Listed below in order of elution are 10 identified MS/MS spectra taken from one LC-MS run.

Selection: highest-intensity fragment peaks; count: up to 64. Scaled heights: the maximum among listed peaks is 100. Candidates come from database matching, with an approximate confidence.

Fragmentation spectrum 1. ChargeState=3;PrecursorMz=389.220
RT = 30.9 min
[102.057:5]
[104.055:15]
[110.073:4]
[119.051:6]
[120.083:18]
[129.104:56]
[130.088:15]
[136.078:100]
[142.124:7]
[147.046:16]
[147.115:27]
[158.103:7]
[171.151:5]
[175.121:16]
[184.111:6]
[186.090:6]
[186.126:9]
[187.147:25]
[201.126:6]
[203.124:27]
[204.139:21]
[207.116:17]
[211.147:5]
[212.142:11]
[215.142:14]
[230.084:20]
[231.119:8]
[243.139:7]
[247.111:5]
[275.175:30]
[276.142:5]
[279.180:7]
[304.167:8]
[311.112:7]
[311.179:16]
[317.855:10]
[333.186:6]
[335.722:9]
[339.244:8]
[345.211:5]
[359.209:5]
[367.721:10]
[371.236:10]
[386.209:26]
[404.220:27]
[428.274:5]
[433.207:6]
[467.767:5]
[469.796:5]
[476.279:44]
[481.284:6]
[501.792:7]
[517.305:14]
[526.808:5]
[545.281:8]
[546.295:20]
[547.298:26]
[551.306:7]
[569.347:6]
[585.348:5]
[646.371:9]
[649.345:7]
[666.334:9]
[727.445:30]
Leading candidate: YM(+15.99)KPLIEAGK (confidence 0.99)
Fragment matches:
[102.057:5] = immonium E
[104.055:15] = immonium M
[110.073:4] = unassigned
[119.051:6] = unassigned
[120.083:18] = unassigned
[129.104:56] = y1-H2O
[130.088:15] = y1-NH3
[136.078:100] = immonium Y
[142.124:7] = unassigned
[147.046:16] = unassigned
[147.115:27] = y1
[158.103:7] = unassigned
[171.151:5] = unassigned
[175.121:16] = unassigned
[184.111:6] = unassigned
[186.090:6] = unassigned
[186.126:9] = y2-H2O
[187.147:25] = unassigned
[201.126:6] = unassigned
[203.124:27] = unassigned
[204.139:21] = y2
[207.116:17] = unassigned
[211.147:5] = unassigned
[212.142:11] = unassigned
[215.142:14] = unassigned
[230.084:20] = unassigned
[231.119:8] = unassigned
[243.139:7] = unassigned
[247.111:5] = b2-CH4SO
[275.175:30] = y3
[276.142:5] = unassigned
[279.180:7] = unassigned
[304.167:8] = unassigned
[311.112:7] = b2
[311.179:16] = unassigned
[317.855:10] = unassigned
[333.186:6] = unassigned
[335.722:9] = unassigned
[339.244:8] = int(KPL)
[345.211:5] = unassigned
[359.209:5] = unassigned
[367.721:10] = unassigned
[371.236:10] = unassigned
[386.209:26] = y4-H2O
[404.220:27] = y4
[428.274:5] = y8^2+
[433.207:6] = unassigned
[467.767:5] = unassigned
[469.796:5] = y9-CH4SO^2+
[476.279:44] = unassigned
[481.284:6] = unassigned
[501.792:7] = y9^2+
[517.305:14] = y5
[526.808:5] = unassigned
[545.281:8] = unassigned
[546.295:20] = unassigned
[547.298:26] = unassigned
[551.306:7] = unassigned
[569.347:6] = unassigned
[585.348:5] = b5-CH4SO
[646.371:9] = unassigned
[649.345:7] = b5
[666.334:9] = unassigned
[727.445:30] = y7

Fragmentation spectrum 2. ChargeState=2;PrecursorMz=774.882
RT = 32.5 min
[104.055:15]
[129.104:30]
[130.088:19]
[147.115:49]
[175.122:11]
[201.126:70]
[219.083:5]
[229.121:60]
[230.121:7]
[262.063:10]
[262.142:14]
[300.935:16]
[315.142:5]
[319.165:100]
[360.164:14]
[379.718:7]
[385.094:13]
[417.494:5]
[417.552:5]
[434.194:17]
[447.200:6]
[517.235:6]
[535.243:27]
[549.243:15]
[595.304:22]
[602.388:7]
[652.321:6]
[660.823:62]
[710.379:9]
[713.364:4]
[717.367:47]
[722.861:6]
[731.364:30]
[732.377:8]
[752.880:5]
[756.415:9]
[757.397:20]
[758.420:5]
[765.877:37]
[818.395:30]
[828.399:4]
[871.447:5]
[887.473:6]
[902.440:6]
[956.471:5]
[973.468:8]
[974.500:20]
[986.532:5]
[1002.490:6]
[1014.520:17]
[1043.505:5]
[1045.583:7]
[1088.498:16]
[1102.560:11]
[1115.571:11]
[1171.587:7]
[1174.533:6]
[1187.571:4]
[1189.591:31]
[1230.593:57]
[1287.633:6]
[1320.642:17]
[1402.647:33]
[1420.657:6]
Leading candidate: DIMSQSRPVTDGDK (confidence 0.99)
Fragment matches:
[104.055:15] = immonium M
[129.104:30] = y1-H2O
[130.088:19] = y1-NH3
[147.115:49] = y1
[175.122:11] = unassigned
[201.126:70] = a2
[219.083:5] = int(MS)
[229.121:60] = b2
[230.121:7] = unassigned
[262.063:10] = unassigned
[262.142:14] = y2
[300.935:16] = unassigned
[315.142:5] = unassigned
[319.165:100] = y3
[360.164:14] = b3
[379.718:7] = unassigned
[385.094:13] = unassigned
[417.494:5] = unassigned
[417.552:5] = unassigned
[434.194:17] = y4
[447.200:6] = b4
[517.235:6] = y5-H2O
[535.243:27] = y5
[549.243:15] = unassigned
[595.304:22] = y11^2+
[602.388:7] = unassigned
[652.321:6] = unassigned
[660.823:62] = y12^2+
[710.379:9] = unassigned
[713.364:4] = y7-H2O
[717.367:47] = y13^2+
[722.861:6] = unassigned
[731.364:30] = y7
[732.377:8] = unassigned
[752.880:5] = unassigned
[756.415:9] = unassigned
[757.397:20] = unassigned
[758.420:5] = unassigned
[765.877:37] = precursor-H2O^2+
[818.395:30] = b7
[828.399:4] = unassigned
[871.447:5] = unassigned
[887.473:6] = y8
[902.440:6] = unassigned
[956.471:5] = unassigned
[973.468:8] = unassigned
[974.500:20] = y9
[986.532:5] = unassigned
[1002.490:6] = unassigned
[1014.520:17] = b9
[1043.505:5] = unassigned
[1045.583:7] = unassigned
[1088.498:16] = unassigned
[1102.560:11] = y10
[1115.571:11] = b10
[1171.587:7] = y11-H2O
[1174.533:6] = unassigned
[1187.571:4] = unassigned
[1189.591:31] = y11
[1230.593:57] = b11
[1287.633:6] = unassigned
[1320.642:17] = y12
[1402.647:33] = b13
[1420.657:6] = unassigned

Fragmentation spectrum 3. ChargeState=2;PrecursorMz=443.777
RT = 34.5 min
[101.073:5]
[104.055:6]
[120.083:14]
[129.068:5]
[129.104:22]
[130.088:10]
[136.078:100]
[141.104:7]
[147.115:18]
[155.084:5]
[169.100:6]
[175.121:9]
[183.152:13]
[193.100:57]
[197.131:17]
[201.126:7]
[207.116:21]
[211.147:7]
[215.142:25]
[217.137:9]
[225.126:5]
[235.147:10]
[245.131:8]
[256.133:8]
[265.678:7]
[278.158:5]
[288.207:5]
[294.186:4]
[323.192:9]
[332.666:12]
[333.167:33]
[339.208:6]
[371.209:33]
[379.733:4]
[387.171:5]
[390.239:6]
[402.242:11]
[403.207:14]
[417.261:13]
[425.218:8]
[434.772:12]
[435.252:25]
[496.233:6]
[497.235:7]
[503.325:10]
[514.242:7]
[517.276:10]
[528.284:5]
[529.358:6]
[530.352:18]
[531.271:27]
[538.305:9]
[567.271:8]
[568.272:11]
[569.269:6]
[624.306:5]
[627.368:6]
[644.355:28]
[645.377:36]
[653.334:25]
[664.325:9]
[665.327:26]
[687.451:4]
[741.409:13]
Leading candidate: QAALLATAK (confidence 0.90)
Fragment matches:
[101.073:5] = a1
[104.055:6] = unassigned
[120.083:14] = unassigned
[129.068:5] = unassigned
[129.104:22] = unassigned
[130.088:10] = y1-NH3
[136.078:100] = unassigned
[141.104:7] = unassigned
[147.115:18] = y1
[155.084:5] = unassigned
[169.100:6] = unassigned
[175.121:9] = unassigned
[183.152:13] = unassigned
[193.100:57] = unassigned
[197.131:17] = unassigned
[201.126:7] = y2-NH3
[207.116:21] = unassigned
[211.147:7] = unassigned
[215.142:25] = unassigned
[217.137:9] = unassigned
[225.126:5] = unassigned
[235.147:10] = unassigned
[245.131:8] = unassigned
[256.133:8] = unassigned
[265.678:7] = unassigned
[278.158:5] = unassigned
[288.207:5] = unassigned
[294.186:4] = unassigned
[323.192:9] = unassigned
[332.666:12] = unassigned
[333.167:33] = unassigned
[339.208:6] = unassigned
[371.209:33] = unassigned
[379.733:4] = unassigned
[387.171:5] = unassigned
[390.239:6] = y4
[402.242:11] = unassigned
[403.207:14] = unassigned
[417.261:13] = unassigned
[425.218:8] = unassigned
[434.772:12] = precursor-H2O^2+
[435.252:25] = precursor-NH3^2+
[496.233:6] = unassigned
[497.235:7] = unassigned
[503.325:10] = y5
[514.242:7] = unassigned
[517.276:10] = unassigned
[528.284:5] = unassigned
[529.358:6] = unassigned
[530.352:18] = unassigned
[531.271:27] = unassigned
[538.305:9] = unassigned
[567.271:8] = unassigned
[568.272:11] = unassigned
[569.269:6] = unassigned
[624.306:5] = unassigned
[627.368:6] = unassigned
[644.355:28] = unassigned
[645.377:36] = unassigned
[653.334:25] = unassigned
[664.325:9] = unassigned
[665.327:26] = unassigned
[687.451:4] = y7
[741.409:13] = unassigned

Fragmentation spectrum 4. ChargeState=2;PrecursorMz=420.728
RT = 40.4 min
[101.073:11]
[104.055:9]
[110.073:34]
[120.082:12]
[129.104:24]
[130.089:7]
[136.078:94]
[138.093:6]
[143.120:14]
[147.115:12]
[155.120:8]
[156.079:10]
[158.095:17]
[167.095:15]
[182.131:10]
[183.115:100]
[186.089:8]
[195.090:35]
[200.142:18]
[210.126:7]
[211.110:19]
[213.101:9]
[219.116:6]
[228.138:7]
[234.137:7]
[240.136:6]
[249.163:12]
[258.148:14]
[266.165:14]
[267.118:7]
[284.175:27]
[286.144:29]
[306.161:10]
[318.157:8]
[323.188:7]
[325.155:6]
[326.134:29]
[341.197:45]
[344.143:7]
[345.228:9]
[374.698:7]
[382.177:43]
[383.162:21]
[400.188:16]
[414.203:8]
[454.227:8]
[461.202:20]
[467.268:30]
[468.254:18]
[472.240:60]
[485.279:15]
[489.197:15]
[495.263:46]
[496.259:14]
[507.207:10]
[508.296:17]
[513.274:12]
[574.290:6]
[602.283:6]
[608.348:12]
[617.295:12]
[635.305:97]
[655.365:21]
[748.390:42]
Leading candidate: NAFYIGR (confidence 0.90)
Fragment matches:
[101.073:11] = unassigned
[104.055:9] = unassigned
[110.073:34] = unassigned
[120.082:12] = immonium F
[129.104:24] = unassigned
[130.089:7] = unassigned
[136.078:94] = immonium Y
[138.093:6] = unassigned
[143.120:14] = unassigned
[147.115:12] = unassigned
[155.120:8] = unassigned
[156.079:10] = unassigned
[158.095:17] = a2
[167.095:15] = unassigned
[182.131:10] = unassigned
[183.115:100] = unassigned
[186.089:8] = b2
[195.090:35] = unassigned
[200.142:18] = unassigned
[210.126:7] = unassigned
[211.110:19] = unassigned
[213.101:9] = unassigned
[219.116:6] = unassigned
[228.138:7] = unassigned
[234.137:7] = unassigned
[240.136:6] = unassigned
[249.163:12] = unassigned
[258.148:14] = unassigned
[266.165:14] = unassigned
[267.118:7] = unassigned
[284.175:27] = unassigned
[286.144:29] = unassigned
[306.161:10] = unassigned
[318.157:8] = unassigned
[323.188:7] = unassigned
[325.155:6] = unassigned
[326.134:29] = unassigned
[341.197:45] = unassigned
[344.143:7] = unassigned
[345.228:9] = y3
[374.698:7] = unassigned
[382.177:43] = unassigned
[383.162:21] = unassigned
[400.188:16] = unassigned
[414.203:8] = unassigned
[454.227:8] = unassigned
[461.202:20] = unassigned
[467.268:30] = unassigned
[468.254:18] = unassigned
[472.240:60] = unassigned
[485.279:15] = unassigned
[489.197:15] = unassigned
[495.263:46] = unassigned
[496.259:14] = unassigned
[507.207:10] = unassigned
[508.296:17] = y4
[513.274:12] = unassigned
[574.290:6] = unassigned
[602.283:6] = unassigned
[608.348:12] = unassigned
[617.295:12] = unassigned
[635.305:97] = unassigned
[655.365:21] = y5
[748.390:42] = unassigned

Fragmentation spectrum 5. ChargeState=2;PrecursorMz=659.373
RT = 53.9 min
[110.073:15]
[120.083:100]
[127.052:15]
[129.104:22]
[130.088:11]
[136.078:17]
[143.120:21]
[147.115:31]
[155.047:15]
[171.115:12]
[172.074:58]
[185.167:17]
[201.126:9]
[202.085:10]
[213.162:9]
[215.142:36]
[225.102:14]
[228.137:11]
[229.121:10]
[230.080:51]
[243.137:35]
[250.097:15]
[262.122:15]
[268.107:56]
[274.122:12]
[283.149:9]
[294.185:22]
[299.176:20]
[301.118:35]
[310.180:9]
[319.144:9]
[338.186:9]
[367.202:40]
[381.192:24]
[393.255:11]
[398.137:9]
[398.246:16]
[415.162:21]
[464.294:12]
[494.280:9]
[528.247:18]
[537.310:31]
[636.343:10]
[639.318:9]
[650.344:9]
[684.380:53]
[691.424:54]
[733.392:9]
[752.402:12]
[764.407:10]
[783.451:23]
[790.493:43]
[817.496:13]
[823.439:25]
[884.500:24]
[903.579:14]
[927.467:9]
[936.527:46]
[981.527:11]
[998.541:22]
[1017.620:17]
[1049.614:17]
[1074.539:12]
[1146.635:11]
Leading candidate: NDANLVGAVAVFK (confidence 0.99)
Fragment matches:
[110.073:15] = unassigned
[120.083:100] = immonium F
[127.052:15] = unassigned
[129.104:22] = y1-H2O
[130.088:11] = y1-NH3
[136.078:17] = unassigned
[143.120:21] = unassigned
[147.115:31] = y1
[155.047:15] = unassigned
[171.115:12] = unassigned
[172.074:58] = unassigned
[185.167:17] = unassigned
[201.126:9] = unassigned
[202.085:10] = a2
[213.162:9] = unassigned
[215.142:36] = unassigned
[225.102:14] = unassigned
[228.137:11] = int(VGA)
[229.121:10] = unassigned
[230.080:51] = b2
[243.137:35] = unassigned
[250.097:15] = unassigned
[262.122:15] = unassigned
[268.107:56] = unassigned
[274.122:12] = unassigned
[283.149:9] = unassigned
[294.185:22] = y2
[299.176:20] = int(ANL)
[301.118:35] = b3
[310.180:9] = unassigned
[319.144:9] = unassigned
[338.186:9] = unassigned
[367.202:40] = unassigned
[381.192:24] = unassigned
[393.255:11] = y3
[398.137:9] = b4-NH3
[398.246:16] = int(ANLV)
[415.162:21] = b4
[464.294:12] = y4
[494.280:9] = unassigned
[528.247:18] = b5
[537.310:31] = unassigned
[636.343:10] = unassigned
[639.318:9] = unassigned
[650.344:9] = unassigned
[684.380:53] = unassigned
[691.424:54] = y7
[733.392:9] = unassigned
[752.402:12] = unassigned
[764.407:10] = unassigned
[783.451:23] = unassigned
[790.493:43] = y8
[817.496:13] = unassigned
[823.439:25] = unassigned
[884.500:24] = unassigned
[903.579:14] = y9
[927.467:9] = unassigned
[936.527:46] = unassigned
[981.527:11] = unassigned
[998.541:22] = unassigned
[1017.620:17] = y10
[1049.614:17] = unassigned
[1074.539:12] = unassigned
[1146.635:11] = unassigned
Likely co-fragmented peptide: GNFNTVFGIGYK (2+), giving b2 172.07, y2 310.18, b3 319.14, y3 367.20, y5 537.31, y6 684.38, y7 783.45, y8 884.50, y9 998.54

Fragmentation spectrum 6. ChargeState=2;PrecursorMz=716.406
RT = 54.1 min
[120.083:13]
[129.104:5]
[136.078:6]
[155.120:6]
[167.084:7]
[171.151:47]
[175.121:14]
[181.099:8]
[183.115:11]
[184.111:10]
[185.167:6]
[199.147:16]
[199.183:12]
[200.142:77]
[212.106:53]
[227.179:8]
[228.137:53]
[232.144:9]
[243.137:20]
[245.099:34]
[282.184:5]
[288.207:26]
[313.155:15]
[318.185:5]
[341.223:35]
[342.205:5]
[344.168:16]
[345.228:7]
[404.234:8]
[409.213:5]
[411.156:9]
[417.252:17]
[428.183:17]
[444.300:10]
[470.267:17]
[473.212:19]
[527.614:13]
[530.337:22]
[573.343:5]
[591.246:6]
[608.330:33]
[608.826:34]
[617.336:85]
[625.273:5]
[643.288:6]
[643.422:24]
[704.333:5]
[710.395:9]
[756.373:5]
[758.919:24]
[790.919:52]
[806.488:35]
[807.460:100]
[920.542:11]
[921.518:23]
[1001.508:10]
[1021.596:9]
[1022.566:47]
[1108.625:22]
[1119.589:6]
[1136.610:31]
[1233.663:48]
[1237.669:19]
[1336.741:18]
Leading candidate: VVPNTDYLIELR (confidence 0.99)
Fragment matches:
[120.083:13] = unassigned
[129.104:5] = unassigned
[136.078:6] = immonium Y
[155.120:6] = unassigned
[167.084:7] = unassigned
[171.151:47] = a2
[175.121:14] = y1
[181.099:8] = unassigned
[183.115:11] = unassigned
[184.111:10] = unassigned
[185.167:6] = unassigned
[199.147:16] = b2
[199.183:12] = unassigned
[200.142:77] = unassigned
[212.106:53] = unassigned
[227.179:8] = unassigned
[228.137:53] = unassigned
[232.144:9] = unassigned
[243.137:20] = unassigned
[245.099:34] = unassigned
[282.184:5] = unassigned
[288.207:26] = y2
[313.155:15] = int(PNT)
[318.185:5] = unassigned
[341.223:35] = unassigned
[342.205:5] = unassigned
[344.168:16] = unassigned
[345.228:7] = unassigned
[404.234:8] = unassigned
[409.213:5] = unassigned
[411.156:9] = unassigned
[417.252:17] = y3
[428.183:17] = int(PNTD)
[444.300:10] = unassigned
[470.267:17] = unassigned
[473.212:19] = unassigned
[527.614:13] = unassigned
[530.337:22] = y4
[573.343:5] = unassigned
[591.246:6] = int(PNTDY)
[608.330:33] = y10-H2O^2+
[608.826:34] = y10-NH3^2+
[617.336:85] = y10^2+
[625.273:5] = unassigned
[643.288:6] = unassigned
[643.422:24] = y5
[704.333:5] = int(PNTDYL)
[710.395:9] = unassigned
[756.373:5] = unassigned
[758.919:24] = unassigned
[790.919:52] = unassigned
[806.488:35] = y6
[807.460:100] = unassigned
[920.542:11] = unassigned
[921.518:23] = y7
[1001.508:10] = unassigned
[1021.596:9] = unassigned
[1022.566:47] = y8
[1108.625:22] = unassigned
[1119.589:6] = y9-NH3
[1136.610:31] = y9
[1233.663:48] = y10
[1237.669:19] = unassigned
[1336.741:18] = unassigned
Likely co-fragmented peptide: NLIEVPM(+15.99)VESTIPHEVIGR (3+), giving b2 228.14, y2 232.14, b3 341.22, y3 345.23, y4 444.30, b4 470.27, y5 573.34, y7 807.46, y8 920.54, y9 1021.60, y10 1108.63, y11 1237.67, y12 1336.74

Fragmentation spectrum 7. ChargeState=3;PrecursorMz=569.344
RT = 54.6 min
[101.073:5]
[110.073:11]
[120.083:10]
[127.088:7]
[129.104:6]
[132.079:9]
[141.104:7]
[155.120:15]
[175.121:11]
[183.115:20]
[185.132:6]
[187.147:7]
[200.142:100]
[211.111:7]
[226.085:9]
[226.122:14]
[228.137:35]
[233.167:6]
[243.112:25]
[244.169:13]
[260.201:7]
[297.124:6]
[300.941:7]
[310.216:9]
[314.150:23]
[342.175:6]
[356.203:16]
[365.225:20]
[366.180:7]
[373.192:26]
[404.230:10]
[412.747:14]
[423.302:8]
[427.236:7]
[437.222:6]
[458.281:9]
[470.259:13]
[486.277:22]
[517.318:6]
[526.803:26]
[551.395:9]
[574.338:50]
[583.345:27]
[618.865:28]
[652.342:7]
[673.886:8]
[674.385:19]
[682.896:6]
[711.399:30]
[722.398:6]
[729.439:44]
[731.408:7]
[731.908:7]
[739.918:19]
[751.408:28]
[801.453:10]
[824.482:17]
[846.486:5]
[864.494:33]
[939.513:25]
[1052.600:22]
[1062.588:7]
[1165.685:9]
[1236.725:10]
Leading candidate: KGYTTTVLIPQFIPK (confidence 0.90)
Fragment matches:
[101.073:5] = immonium Q
[110.073:11] = unassigned
[120.083:10] = immonium F
[127.088:7] = unassigned
[129.104:6] = y1-H2O
[132.079:9] = unassigned
[141.104:7] = unassigned
[155.120:15] = unassigned
[175.121:11] = unassigned
[183.115:20] = unassigned
[185.132:6] = unassigned
[187.147:7] = unassigned
[200.142:100] = unassigned
[211.111:7] = unassigned
[226.085:9] = unassigned
[226.122:14] = unassigned
[228.137:35] = unassigned
[233.167:6] = unassigned
[243.112:25] = unassigned
[244.169:13] = y2
[260.201:7] = unassigned
[297.124:6] = unassigned
[300.941:7] = unassigned
[310.216:9] = unassigned
[314.150:23] = unassigned
[342.175:6] = unassigned
[356.203:16] = unassigned
[365.225:20] = y6^2+
[366.180:7] = unassigned
[373.192:26] = unassigned
[404.230:10] = unassigned
[412.747:14] = unassigned
[423.302:8] = unassigned
[427.236:7] = unassigned
[437.222:6] = unassigned
[458.281:9] = unassigned
[470.259:13] = unassigned
[486.277:22] = unassigned
[517.318:6] = unassigned
[526.803:26] = unassigned
[551.395:9] = unassigned
[574.338:50] = unassigned
[583.345:27] = unassigned
[618.865:28] = unassigned
[652.342:7] = b6
[673.886:8] = unassigned
[674.385:19] = unassigned
[682.896:6] = unassigned
[711.399:30] = unassigned
[722.398:6] = unassigned
[729.439:44] = y6
[731.408:7] = unassigned
[731.908:7] = unassigned
[739.918:19] = unassigned
[751.408:28] = b7
[801.453:10] = unassigned
[824.482:17] = unassigned
[846.486:5] = b8-H2O
[864.494:33] = b8
[939.513:25] = unassigned
[1052.600:22] = unassigned
[1062.588:7] = unassigned
[1165.685:9] = unassigned
[1236.725:10] = unassigned

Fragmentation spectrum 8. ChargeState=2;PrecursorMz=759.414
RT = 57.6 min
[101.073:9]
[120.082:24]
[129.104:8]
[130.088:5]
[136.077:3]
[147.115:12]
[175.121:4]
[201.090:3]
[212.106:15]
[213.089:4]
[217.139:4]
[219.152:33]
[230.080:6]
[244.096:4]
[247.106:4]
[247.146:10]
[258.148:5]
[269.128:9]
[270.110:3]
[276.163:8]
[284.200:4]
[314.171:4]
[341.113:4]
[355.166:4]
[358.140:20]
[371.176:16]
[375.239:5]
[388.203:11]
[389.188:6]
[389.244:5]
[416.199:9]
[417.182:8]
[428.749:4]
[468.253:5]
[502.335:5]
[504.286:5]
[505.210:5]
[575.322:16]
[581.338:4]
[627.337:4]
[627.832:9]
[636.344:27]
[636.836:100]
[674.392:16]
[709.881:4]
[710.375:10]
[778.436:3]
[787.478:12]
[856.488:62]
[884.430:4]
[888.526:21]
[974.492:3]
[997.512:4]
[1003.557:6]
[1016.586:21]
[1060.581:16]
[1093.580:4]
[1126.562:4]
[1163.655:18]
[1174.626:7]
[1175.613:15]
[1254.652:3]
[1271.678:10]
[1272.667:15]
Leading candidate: VFPNGFPQELLEK (confidence 0.99)
Fragment matches:
[101.073:9] = immonium Q
[120.082:24] = immonium F
[129.104:8] = y1-H2O
[130.088:5] = y1-NH3
[136.077:3] = unassigned
[147.115:12] = y1
[175.121:4] = unassigned
[201.090:3] = unassigned
[212.106:15] = unassigned
[213.089:4] = unassigned
[217.139:4] = unassigned
[219.152:33] = a2
[230.080:6] = unassigned
[244.096:4] = unassigned
[247.106:4] = unassigned
[247.146:10] = b2
[258.148:5] = y2-H2O
[269.128:9] = int(PNG)
[270.110:3] = unassigned
[276.163:8] = unassigned
[284.200:4] = unassigned
[314.171:4] = unassigned
[341.113:4] = unassigned
[355.166:4] = int(PQE)
[358.140:20] = unassigned
[371.176:16] = unassigned
[375.239:5] = unassigned
[388.203:11] = unassigned
[389.188:6] = unassigned
[389.244:5] = y3
[416.199:9] = int(FPNG)
[417.182:8] = unassigned
[428.749:4] = y7^2+
[468.253:5] = int(PQEL)
[502.335:5] = y4
[504.286:5] = unassigned
[505.210:5] = unassigned
[575.322:16] = unassigned
[581.338:4] = int(PQELL)
[627.337:4] = y11-H2O^2+
[627.832:9] = y11-NH3^2+
[636.344:27] = y11^2+
[636.836:100] = unassigned
[674.392:16] = unassigned
[709.881:4] = y12^2+
[710.375:10] = unassigned
[778.436:3] = unassigned
[787.478:12] = unassigned
[856.488:62] = y7
[884.430:4] = unassigned
[888.526:21] = unassigned
[974.492:3] = unassigned
[997.512:4] = unassigned
[1003.557:6] = y8
[1016.586:21] = unassigned
[1060.581:16] = y9
[1093.580:4] = unassigned
[1126.562:4] = unassigned
[1163.655:18] = unassigned
[1174.626:7] = y10
[1175.613:15] = unassigned
[1254.652:3] = y11-NH3
[1271.678:10] = y11
[1272.667:15] = unassigned

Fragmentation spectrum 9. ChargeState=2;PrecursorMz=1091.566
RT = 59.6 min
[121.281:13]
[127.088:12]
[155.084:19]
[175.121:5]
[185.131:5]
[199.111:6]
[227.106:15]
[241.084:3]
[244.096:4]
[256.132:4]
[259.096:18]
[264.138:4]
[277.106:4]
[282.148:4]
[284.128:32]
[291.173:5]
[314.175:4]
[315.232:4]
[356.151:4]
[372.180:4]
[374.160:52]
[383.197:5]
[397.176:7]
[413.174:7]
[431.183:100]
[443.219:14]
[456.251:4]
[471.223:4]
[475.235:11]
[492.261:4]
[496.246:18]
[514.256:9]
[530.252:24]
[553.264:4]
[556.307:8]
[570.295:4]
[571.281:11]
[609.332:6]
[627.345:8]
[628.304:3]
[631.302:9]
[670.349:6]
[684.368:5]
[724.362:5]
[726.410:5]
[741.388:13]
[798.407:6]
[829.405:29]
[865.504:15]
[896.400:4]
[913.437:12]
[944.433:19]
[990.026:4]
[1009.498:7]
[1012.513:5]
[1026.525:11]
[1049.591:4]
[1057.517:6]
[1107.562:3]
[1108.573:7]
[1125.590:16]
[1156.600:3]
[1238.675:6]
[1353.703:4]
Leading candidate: ALEEINAGDLVIDPTTVGPEE (confidence 0.90)
Fragment matches:
[121.281:13] = unassigned
[127.088:12] = int(GP-CO)
[155.084:19] = int(GP)
[175.121:5] = unassigned
[185.131:5] = b2
[199.111:6] = int(PT)
[227.106:15] = int(PE)
[241.084:3] = unassigned
[244.096:4] = int(AGD)
[256.132:4] = unassigned
[259.096:18] = y2-H2O
[264.138:4] = unassigned
[277.106:4] = y2
[282.148:4] = unassigned
[284.128:32] = int(GPE)
[291.173:5] = unassigned
[314.175:4] = b3
[315.232:4] = unassigned
[356.151:4] = y3-H2O
[372.180:4] = int(LEE)
[374.160:52] = y3
[383.197:5] = int(VGPE)
[397.176:7] = unassigned
[413.174:7] = y4-H2O
[431.183:100] = y4
[443.219:14] = b4
[456.251:4] = int(PTTVG)
[471.223:4] = unassigned
[475.235:11] = unassigned
[492.261:4] = unassigned
[496.246:18] = unassigned
[514.256:9] = unassigned
[530.252:24] = y5
[553.264:4] = unassigned
[556.307:8] = b5
[570.295:4] = unassigned
[571.281:11] = unassigned
[609.332:6] = unassigned
[627.345:8] = unassigned
[628.304:3] = unassigned
[631.302:9] = y6
[670.349:6] = b6
[684.368:5] = unassigned
[724.362:5] = b7-NH3
[726.410:5] = unassigned
[741.388:13] = b7
[798.407:6] = b8
[829.405:29] = y8
[865.504:15] = unassigned
[896.400:4] = unassigned
[913.437:12] = b9
[944.433:19] = y9
[990.026:4] = unassigned
[1009.498:7] = b10-NH3
[1012.513:5] = unassigned
[1026.525:11] = b10
[1049.591:4] = unassigned
[1057.517:6] = y10
[1107.562:3] = unassigned
[1108.573:7] = b11-NH3
[1125.590:16] = b11
[1156.600:3] = unassigned
[1238.675:6] = b12
[1353.703:4] = b13

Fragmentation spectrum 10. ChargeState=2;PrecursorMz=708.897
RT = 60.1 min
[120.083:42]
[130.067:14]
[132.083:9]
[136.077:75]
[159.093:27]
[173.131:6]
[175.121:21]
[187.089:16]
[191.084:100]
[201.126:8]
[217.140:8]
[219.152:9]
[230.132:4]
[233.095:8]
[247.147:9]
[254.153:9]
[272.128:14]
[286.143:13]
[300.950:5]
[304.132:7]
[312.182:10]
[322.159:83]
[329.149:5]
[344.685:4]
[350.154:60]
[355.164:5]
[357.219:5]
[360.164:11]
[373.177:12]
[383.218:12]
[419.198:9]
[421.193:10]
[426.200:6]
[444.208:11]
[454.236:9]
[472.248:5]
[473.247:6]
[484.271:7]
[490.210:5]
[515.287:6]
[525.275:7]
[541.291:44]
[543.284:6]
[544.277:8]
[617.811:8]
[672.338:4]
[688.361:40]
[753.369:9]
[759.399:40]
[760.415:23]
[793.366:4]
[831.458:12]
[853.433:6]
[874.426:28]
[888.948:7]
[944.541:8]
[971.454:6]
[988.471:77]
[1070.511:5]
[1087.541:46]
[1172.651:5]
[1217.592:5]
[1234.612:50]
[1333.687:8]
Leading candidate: MIDILAPVGFGQR (confidence 0.90)
Fragment matches:
[120.083:42] = immonium F
[130.067:14] = unassigned
[132.083:9] = unassigned
[136.077:75] = unassigned
[159.093:27] = unassigned
[173.131:6] = unassigned
[175.121:21] = y1
[187.089:16] = unassigned
[191.084:100] = unassigned
[201.126:8] = unassigned
[217.140:8] = a2
[219.152:9] = unassigned
[230.132:4] = unassigned
[233.095:8] = unassigned
[247.147:9] = unassigned
[254.153:9] = unassigned
[272.128:14] = unassigned
[286.143:13] = unassigned
[300.950:5] = unassigned
[304.132:7] = unassigned
[312.182:10] = unassigned
[322.159:83] = unassigned
[329.149:5] = unassigned
[344.685:4] = unassigned
[350.154:60] = unassigned
[355.164:5] = unassigned
[357.219:5] = unassigned
[360.164:11] = b3
[373.177:12] = unassigned
[383.218:12] = unassigned
[419.198:9] = unassigned
[421.193:10] = unassigned
[426.200:6] = unassigned
[444.208:11] = unassigned
[454.236:9] = unassigned
[472.248:5] = unassigned
[473.247:6] = b4
[484.271:7] = unassigned
[490.210:5] = unassigned
[515.287:6] = unassigned
[525.275:7] = unassigned
[541.291:44] = unassigned
[543.284:6] = unassigned
[544.277:8] = unassigned
[617.811:8] = unassigned
[672.338:4] = unassigned
[688.361:40] = unassigned
[753.369:9] = unassigned
[759.399:40] = unassigned
[760.415:23] = y7
[793.366:4] = unassigned
[831.458:12] = y8
[853.433:6] = unassigned
[874.426:28] = unassigned
[888.948:7] = unassigned
[944.541:8] = y9
[971.454:6] = unassigned
[988.471:77] = unassigned
[1070.511:5] = unassigned
[1087.541:46] = unassigned
[1172.651:5] = y11
[1217.592:5] = unassigned
[1234.612:50] = unassigned
[1333.687:8] = unassigned
Likely co-fragmented peptide: YWASLGDVFVNDAFGTAHR (3+), giving y2 312.18, b2 350.15, y3 383.22, b3 421.19, y4 484.27, y5 541.29, y6 688.36, y7 759.40, y8 874.43, y9 988.47, y10 1087.54, y11 1234.61, y12 1333.69

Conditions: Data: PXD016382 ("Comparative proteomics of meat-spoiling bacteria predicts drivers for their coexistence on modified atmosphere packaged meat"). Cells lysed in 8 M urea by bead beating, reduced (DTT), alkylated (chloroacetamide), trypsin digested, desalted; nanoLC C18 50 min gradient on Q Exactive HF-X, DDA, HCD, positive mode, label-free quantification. enzyme=trypsin. Fragmentation: HCD; instrument: Q Exactive HF-X.